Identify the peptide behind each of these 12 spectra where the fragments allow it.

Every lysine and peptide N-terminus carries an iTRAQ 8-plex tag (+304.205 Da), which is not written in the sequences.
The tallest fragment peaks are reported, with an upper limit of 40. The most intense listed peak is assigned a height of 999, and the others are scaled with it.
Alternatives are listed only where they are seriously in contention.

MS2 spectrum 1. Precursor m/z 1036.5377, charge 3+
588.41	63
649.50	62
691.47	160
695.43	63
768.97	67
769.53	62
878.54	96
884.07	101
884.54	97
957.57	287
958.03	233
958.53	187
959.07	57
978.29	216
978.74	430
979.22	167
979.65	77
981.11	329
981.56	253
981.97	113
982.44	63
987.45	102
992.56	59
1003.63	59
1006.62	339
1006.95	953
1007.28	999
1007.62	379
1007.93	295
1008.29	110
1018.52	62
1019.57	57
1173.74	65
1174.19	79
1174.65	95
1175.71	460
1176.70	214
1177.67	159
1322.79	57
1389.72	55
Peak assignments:
ion	m/z
y8+	1175.71
b16-H2O++	957.57
y8+ iso1	1176.70
b4+	691.47
b15-H2O++	884.07
y5+	878.54
b13++	768.97
y8++	588.41
b12++	695.43
y3+	649.50
y9+	1322.79
b12+	1389.72
Sequence: AMALPSSGEGLAFFTFPSIDNPTK picked at isotope +1 (prob. 80%); else none of these (prob. 20%)
Neutral mass: 3106.591 Da (M+1 peak)

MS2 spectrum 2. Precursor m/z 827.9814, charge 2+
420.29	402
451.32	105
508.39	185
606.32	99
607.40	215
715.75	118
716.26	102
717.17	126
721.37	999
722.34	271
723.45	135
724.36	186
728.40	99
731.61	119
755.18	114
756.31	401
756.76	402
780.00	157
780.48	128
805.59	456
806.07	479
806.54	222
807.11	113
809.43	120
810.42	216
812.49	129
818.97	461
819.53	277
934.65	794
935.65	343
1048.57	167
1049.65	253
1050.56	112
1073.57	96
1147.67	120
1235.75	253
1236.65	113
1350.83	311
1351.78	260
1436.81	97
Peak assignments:
ion	m/z
b3+	721.37
y6+	934.65
p-H2O++	818.97
b1+	420.29
y6+ iso1	935.65
b3+ iso1	722.34
y8+	1235.75
y7+	1049.65
y3+	607.40
y2+	508.39
b6+	1048.57
b7+	1147.67
y8+ iso1	1236.65
y7+ iso1	1050.56
y1+	451.32
b2+	606.32
Sequence: DWN[+0.9840]TLIVGK (prob. 98%)
Explained intensity: 50%; Neutral mass: 1653.948 Da

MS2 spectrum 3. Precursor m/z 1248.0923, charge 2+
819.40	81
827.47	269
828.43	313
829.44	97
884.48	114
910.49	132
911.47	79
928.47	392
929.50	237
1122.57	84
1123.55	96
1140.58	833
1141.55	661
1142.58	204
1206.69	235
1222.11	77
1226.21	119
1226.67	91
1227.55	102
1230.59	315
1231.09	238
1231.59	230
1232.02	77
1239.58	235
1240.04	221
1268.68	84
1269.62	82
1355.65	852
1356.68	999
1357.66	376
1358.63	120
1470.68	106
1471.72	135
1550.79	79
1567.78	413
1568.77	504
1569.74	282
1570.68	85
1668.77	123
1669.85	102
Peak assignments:
ion	m/z
y12+	1355.65
b8+	1140.58
b8+ iso1	1141.55
y14+	1567.78
b6+	928.47
b5+	827.47
b6-H2O+	910.49
y15+	1668.77
y13+	1470.68
y15+ iso1	1669.85
b9+	1227.55
b8-NH3+	1123.55
b8-H2O+	1122.57
y11+	1268.68
y11+ iso1	1269.62
y7+	819.40
y14-NH3+	1550.79
Sequence: SSFSNTPN[+0.9840]SGYTQSQFNAPR (prob. 90%)
Explained intensity: 45%; Neutral mass: 2494.170 Da

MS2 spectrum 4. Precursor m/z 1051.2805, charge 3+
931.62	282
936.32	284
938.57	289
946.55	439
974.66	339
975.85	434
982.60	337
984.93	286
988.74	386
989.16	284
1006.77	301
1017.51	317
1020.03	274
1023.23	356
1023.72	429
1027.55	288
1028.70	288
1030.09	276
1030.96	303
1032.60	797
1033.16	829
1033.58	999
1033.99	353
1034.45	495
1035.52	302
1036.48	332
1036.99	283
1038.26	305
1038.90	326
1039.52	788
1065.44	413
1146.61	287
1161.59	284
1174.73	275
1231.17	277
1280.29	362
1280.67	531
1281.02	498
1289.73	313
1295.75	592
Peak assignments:
ion	m/z
b13++	1032.60
y9+	974.66
y12+	1289.73
b15++ or b5-NH3+	1146.61
b12++	989.16
b11++	931.62
b17++	1231.17
y11+	1174.73
Sequence: KIISLSQLLQEDSLNVADLSSLR picked at isotope +1 (prob. 35%); else none of these (prob. 65%)
Neutral mass: 3150.820 Da (M+1 peak)

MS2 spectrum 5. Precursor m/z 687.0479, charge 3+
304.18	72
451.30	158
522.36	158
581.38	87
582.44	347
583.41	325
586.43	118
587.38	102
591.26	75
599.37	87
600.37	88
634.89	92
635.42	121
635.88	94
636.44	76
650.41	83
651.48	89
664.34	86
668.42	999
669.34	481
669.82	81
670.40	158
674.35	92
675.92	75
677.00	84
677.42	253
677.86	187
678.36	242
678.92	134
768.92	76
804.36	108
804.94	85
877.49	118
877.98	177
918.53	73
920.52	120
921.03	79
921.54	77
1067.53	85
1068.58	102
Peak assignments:
ion	m/z
y1+	451.30
y2+	522.36
b3+	674.35
y9++	664.34
b11++	768.92
Sequence: QQLGTSVELEM[+15.9949]AK picked at isotope +1 (prob. 70%); else none of these (prob. 30%)
Neutral mass: 2058.122 Da (M+1 peak)

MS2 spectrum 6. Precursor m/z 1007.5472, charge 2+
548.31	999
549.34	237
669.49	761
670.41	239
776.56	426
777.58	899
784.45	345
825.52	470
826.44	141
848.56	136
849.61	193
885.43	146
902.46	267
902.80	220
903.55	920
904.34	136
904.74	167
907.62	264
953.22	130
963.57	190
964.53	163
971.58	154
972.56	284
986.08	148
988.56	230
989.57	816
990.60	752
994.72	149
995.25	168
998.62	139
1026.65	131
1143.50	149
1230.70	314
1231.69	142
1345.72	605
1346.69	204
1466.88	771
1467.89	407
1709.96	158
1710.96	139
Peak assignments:
ion	m/z
b3+	548.31
b6+	903.55
y10+	1466.88
y3+	669.49
b10+	1345.72
y10+ iso1	1467.89
y4+	784.45
b9+	1230.70
y3+ iso1	670.41
b3+ iso1	549.34
b10+ iso1	1346.69
b6-H2O+	885.43
b9+ iso1	1231.69
p-H2O++	998.62
Sequence: GADPEETILN[+0.9840]AFK (prob. 40%); else none of these (prob. 60%)
Neutral mass: 2013.080 Da

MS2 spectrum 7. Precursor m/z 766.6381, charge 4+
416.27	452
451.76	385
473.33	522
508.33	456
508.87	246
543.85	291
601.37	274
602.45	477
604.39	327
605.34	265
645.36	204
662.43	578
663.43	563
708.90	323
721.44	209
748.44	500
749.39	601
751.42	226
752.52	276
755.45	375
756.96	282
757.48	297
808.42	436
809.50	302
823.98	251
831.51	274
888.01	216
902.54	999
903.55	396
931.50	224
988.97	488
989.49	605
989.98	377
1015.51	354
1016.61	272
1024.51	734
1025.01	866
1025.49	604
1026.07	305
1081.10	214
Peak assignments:
ion	m/z
b7+	902.54
y19++	1024.51
y4+	473.33
y18++	988.97
y3+	416.27
y7+	808.42
b7+ iso1	903.55
b8+ or y19-H2O++	1015.51
y5+	604.39
b9++	543.85
y10++ or b10++	601.37
b6+	831.51
y15++	823.98
y6+	751.42
y17++ or b17++	931.50
y16++ or b16++	888.01
y20++	1081.10
Sequence: LGLEGGAIADSQISASSVYMGFMGLQR picked at isotope +1 (prob. 80%); else none of these (prob. 20%)
Neutral mass: 3062.523 Da (M+1 peak)

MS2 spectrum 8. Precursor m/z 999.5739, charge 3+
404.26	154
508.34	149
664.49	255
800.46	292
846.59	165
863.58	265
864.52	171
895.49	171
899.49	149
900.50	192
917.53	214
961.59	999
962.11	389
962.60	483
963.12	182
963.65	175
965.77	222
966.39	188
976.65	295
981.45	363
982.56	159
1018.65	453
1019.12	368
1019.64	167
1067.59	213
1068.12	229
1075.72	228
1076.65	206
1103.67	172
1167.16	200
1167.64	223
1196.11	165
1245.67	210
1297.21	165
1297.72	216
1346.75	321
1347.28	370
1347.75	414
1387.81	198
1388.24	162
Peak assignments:
ion	m/z
b12++	961.59
y14++	1019.12
y7+	976.65
y6+	863.58
y4+	664.49
y8+	1075.72
b16++	1167.64
y19++	1297.72
b18++	1245.67
y6+ iso1	864.52
b17++	1196.11
b5+	846.59
b1+	404.26
y2+	508.34
Sequence: VISELNGKN[+0.9840]IEDVIAQGVGK (prob. 50%); else VISELN[+0.9840]GKNIEDVIAQGVGK (prob. 5%); else none of these (prob. 45%)
Localization is not certain.
Neutral mass: 2995.700 Da

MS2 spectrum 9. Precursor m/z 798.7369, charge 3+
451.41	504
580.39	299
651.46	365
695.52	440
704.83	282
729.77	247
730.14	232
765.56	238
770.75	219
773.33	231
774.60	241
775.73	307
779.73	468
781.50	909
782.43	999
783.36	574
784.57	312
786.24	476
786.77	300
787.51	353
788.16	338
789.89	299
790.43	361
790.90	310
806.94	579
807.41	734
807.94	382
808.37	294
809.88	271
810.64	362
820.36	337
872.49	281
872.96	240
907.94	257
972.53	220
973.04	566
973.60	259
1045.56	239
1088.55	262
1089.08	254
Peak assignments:
ion	m/z
y4+	782.43
b11++	806.94
y4+ iso1	783.36
y1+	451.41
y3+	651.46
y2+	580.39
b12++	872.49
b13++	907.94
y4-NH3+	765.56
b14++	972.53
Sequence: LTEMETM[+15.9949]QSQLMAEK (prob. 75%); else LTEM[+15.9949]ETMQSQLMAEK (prob. 15%)
Localization is not certain.
Neutral mass: 2393.189 Da

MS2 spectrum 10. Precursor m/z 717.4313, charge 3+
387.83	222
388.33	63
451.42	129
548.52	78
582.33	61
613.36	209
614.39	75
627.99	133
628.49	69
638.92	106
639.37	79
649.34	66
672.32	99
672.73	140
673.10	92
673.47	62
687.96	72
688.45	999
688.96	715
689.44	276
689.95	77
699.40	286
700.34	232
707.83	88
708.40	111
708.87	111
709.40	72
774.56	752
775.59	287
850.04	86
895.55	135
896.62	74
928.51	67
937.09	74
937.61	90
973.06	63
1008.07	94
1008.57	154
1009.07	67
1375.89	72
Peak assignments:
ion	m/z
b10++	688.45
y4+	774.56
y4+ iso1	775.59
y4++	387.83
b5+	895.55
y9++	627.99
y1+	451.42
b9++	638.92
b13++	850.04
b5+ iso1	896.62
b10+	1375.89
Sequence: SGFLWPGLNVPLIK picked at isotope +1 (prob. 80%); else none of these (prob. 20%)
Neutral mass: 2149.272 Da (M+1 peak)

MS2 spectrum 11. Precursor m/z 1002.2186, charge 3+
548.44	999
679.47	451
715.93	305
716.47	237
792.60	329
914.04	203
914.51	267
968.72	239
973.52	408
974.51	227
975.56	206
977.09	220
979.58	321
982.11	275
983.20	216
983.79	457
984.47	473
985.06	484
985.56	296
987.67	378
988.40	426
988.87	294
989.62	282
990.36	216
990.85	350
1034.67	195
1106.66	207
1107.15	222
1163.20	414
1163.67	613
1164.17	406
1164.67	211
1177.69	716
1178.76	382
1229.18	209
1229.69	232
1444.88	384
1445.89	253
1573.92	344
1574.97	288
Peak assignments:
ion	m/z
y2+	548.44
b7+	1177.69
y3+	679.47
b17++	1163.20
b10+	1444.88
b7+ iso1	1178.76
y14++	987.67
b11+	1573.92
y4+	792.60
y9++	715.93
b11+ iso1	1574.97
y13++	914.51
b10+ iso1	1445.89
b16++	1106.66
y6+	1034.67
Sequence: NQLLEQFPGIEPWLNQIMPK picked at isotope +1 (prob. 60%); else NQLLEQ[+0.9840]FPGIEPWLNQIMPK (prob. 10%); else NQLLEQFPGIEPWLN[+0.9840]QIMPK (prob. 5%); else none of these (prob. 25%)
Neutral mass: 3003.634 Da (M+1 peak)

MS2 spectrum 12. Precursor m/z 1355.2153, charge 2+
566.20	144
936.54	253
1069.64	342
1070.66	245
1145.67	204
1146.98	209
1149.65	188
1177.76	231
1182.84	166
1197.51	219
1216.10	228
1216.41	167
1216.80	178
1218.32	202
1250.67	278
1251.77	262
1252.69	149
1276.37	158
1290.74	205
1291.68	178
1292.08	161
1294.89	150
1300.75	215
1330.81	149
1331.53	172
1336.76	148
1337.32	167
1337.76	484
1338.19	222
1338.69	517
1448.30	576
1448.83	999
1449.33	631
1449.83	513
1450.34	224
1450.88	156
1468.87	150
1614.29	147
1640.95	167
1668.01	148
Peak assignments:
ion	m/z
b7+	1069.64
y5+ or b6-H2O+	936.54
b7+ iso1	1070.66
b12-NH3+	1640.95
b8+	1182.84
Sequence: YGINTTDIFQTVDLWEGK picked at isotope +1 (prob. 40%); else DLIEM[+15.9949]SSNPAVLLDNFLRWR (prob. 15%); else YGINTTDIFQ[+0.9840]TVDLWEGK (prob. 15%); else YGIN[+0.9840]TTDIFQTVDLWEGK (prob. 5%); else none of these (prob. 25%)
Neutral mass: 2708.416 Da (M+1 peak)

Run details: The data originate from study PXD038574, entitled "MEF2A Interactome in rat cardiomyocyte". Sample from Rattus norvegicus. Anti-Flag magnetic bead IP, acidic elution, trypsin digestion, iTRAQ 6-plex labelling, pooled, C18 desalting and high-pH reversed-phase fractionation; nano-LC C18 on Orbitrap Fusion with SPS-MS3 quantification. Recorded for this sample: strain: Sprague Dawley; material: primary neonatal cardiomyocytes; treatment: anti-Flag immunoprecipitation; medium: DMEM/F12 with 10% fetal bovine serum; mixed conditions: 3 Flag-MEF2A transfected and 3 non-transfected control IPs. Cleaved with trypsin. MS2 spectra: CID, acquired on Orbitrap Fusion. Fragment m/z values are accurate only to about 0.5.